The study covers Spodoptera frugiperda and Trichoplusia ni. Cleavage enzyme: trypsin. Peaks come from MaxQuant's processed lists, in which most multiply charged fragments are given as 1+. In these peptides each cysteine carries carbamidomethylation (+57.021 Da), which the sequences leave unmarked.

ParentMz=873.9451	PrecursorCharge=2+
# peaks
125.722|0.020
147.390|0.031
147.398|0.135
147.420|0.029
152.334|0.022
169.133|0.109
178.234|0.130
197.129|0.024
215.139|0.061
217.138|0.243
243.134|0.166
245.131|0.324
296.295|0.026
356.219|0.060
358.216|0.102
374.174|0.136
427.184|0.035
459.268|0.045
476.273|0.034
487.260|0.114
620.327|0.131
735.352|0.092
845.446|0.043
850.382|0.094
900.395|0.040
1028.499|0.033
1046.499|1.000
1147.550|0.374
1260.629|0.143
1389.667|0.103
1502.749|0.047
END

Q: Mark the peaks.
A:
169.133 PV-CO internal
197.129 PV internal
215.139 LT internal
217.138 a2+
243.134 LE internal
245.131 b2+
356.219 LEL internal
358.216 b3+
374.174 MLE internal
427.184 PVDD internal
476.273 y4+
487.260 b4+
620.327 y6+
735.352 y7+
850.382 y8+
1028.499 y10-H2O+
1046.499 y10+
1147.550 y11+
1260.629 y12+
1389.667 y13+
1502.749 y14+

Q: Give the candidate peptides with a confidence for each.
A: IMLELTPVDDGSSIEK (firm)

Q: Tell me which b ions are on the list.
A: b2, b3 and b4.

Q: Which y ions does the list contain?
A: y4, y6, y7, y8, y10, y11, y12, y13 and y14.

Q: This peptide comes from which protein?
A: Alpha-tocopherol transfer protein-like (LOC113493219, A0A7E5VF64, Trichoplusia ni), residues 20 to 35.